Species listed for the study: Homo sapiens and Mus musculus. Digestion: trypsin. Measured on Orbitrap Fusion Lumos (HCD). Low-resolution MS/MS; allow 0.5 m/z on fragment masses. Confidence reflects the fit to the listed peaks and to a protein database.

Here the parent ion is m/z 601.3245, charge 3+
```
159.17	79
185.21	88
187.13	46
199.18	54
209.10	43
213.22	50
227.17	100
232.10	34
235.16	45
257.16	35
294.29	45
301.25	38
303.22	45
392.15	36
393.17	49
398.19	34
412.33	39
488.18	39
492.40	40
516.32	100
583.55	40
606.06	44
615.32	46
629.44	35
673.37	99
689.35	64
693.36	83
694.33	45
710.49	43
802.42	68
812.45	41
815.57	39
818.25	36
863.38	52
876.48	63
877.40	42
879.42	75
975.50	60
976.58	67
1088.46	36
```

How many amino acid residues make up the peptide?
Its length is 16 residues.

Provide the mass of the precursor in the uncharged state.
Applying (m/z − 1.00728) × 3 yields 1800.952 Da.

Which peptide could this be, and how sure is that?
{"IVQALNANVWSNVVM[Oxidation]K": "almost certain, 99%"}

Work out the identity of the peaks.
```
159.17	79 W immonium
185.21	88 a2
187.13	46 ?
199.18	54 ?
209.10	43 ?
213.22	50 b2
227.17	100 ?
232.10	34 ?
235.16	45 ?
257.16	35 ?
294.29	45 y2
301.25	38 ?
303.22	45 ?
392.15	36 ?
393.17	49 y3
398.19	34 ?
412.33	39 b4
488.18	39 ?
492.40	40 y4
516.32	100 ?
583.55	40 ?
606.06	44 ?
615.32	46 ?
629.44	35 ?
673.37	99 ?
689.35	64 ?
693.36	83 y6
694.33	45 y6 iso1
710.49	43 b7
802.42	68 ?
812.45	41 ?
815.57	39 ?
818.25	36 ?
863.38	52 ?
876.48	63 ?
877.40	42 ?
879.42	75 y7
975.50	60 ?
976.58	67 ?
1088.46	36 ?
```

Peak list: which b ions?
b2, b4 and b7.

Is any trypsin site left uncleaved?
The peptide contains none.

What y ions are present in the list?
y2, y3, y4, y6 and y7.